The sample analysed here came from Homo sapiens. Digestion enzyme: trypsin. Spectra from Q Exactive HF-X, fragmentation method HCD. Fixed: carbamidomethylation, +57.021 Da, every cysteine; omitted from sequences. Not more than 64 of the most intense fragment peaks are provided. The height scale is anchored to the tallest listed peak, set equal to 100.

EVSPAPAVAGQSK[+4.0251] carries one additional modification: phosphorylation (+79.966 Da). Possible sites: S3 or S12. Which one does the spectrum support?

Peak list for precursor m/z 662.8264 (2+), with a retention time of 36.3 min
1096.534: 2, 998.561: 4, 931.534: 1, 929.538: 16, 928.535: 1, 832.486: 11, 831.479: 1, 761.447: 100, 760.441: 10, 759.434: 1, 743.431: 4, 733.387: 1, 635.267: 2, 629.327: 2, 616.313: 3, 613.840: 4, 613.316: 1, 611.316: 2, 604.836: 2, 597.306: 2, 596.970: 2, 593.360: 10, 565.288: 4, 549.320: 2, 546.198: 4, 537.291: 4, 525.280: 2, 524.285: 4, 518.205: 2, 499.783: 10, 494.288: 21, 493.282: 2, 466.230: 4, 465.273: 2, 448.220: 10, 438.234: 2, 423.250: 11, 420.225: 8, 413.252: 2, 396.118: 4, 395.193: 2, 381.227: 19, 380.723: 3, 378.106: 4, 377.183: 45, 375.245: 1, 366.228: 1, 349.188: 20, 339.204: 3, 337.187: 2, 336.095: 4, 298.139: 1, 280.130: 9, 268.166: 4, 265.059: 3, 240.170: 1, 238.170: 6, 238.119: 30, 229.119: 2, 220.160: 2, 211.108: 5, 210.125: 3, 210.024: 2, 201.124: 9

Checked against y8++ at 381.227, y5 at 494.288 and y8 at 761.447: S3 fits, no fit for S12. Localized to S3: EVS[+79.9663]PAPAVAGQSK[+4.0251].

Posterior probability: 99%
Peak identities: 201.12 (a2), 211.11 (b2-H2O), 220.16 (y2-H2O), 229.12 (b2), 238.17 (y2), 265.06 (int(S[+79.9663]P)), 268.17 (int(PAV)), 298.14 (b3-H3PO4), 336.10 (int(S[+79.9663]PA)), 337.19 (int(PAPA)), 339.20 (int(APAV)), 366.23 (y3), 378.11 (b3-H2O), 381.23 (y8++), 395.19 (b4-H3PO4), 396.12 (b3), 423.25 (y4), 465.27 (y10++), 466.23 (b5-H3PO4), 494.29 (y5), 499.78 (y11-H3PO4++), 524.29 (int(PAVAGQ)), 546.20 (b5-H2O), 549.32 (y12-H3PO4++), 593.36 (y6), 613.84 (p-H3PO4++), 733.39 (b8-H3PO4), 743.43 (y8-H2O), 761.45 (y8), 832.49 (y9), 929.54 (y10), 998.56 (y11-H3PO4), 1096.53 (y11)